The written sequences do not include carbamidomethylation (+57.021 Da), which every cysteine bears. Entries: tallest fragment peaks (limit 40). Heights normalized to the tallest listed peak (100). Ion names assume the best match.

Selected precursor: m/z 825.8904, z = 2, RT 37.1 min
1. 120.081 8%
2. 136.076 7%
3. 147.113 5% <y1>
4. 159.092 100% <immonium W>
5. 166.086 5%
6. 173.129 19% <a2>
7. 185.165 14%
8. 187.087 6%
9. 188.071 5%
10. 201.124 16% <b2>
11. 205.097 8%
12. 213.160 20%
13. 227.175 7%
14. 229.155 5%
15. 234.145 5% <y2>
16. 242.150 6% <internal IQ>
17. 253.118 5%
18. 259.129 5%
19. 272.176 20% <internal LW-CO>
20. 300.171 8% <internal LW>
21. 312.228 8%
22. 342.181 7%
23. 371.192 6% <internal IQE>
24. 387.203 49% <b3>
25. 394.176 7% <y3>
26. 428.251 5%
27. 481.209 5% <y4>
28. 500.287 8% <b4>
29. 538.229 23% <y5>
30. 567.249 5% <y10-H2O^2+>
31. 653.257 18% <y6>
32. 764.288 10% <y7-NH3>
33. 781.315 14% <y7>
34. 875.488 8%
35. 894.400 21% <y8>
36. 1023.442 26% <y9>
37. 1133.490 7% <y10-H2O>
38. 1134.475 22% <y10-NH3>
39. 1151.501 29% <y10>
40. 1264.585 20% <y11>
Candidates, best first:
* SLWIQELQDGSCSK [90%]
Elemental formula: C70H111N19O25S; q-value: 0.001; Order taken from the database: S1-L2

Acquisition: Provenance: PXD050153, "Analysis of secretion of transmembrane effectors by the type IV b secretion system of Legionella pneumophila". The material is from Legionella pneumophila. Sucrose gradient membrane fractionation into 12 fractions, optional 8 M urea extraction, SDS-PAGE, in-gel trypsin/chymotrypsin digestion; Easy-nLC 1200 reversed phase 57 or 87 min gradient, Q Exactive HF data-dependent HCD. Proteins were subjected to digestion with trypsin. Fragmentation by HCD.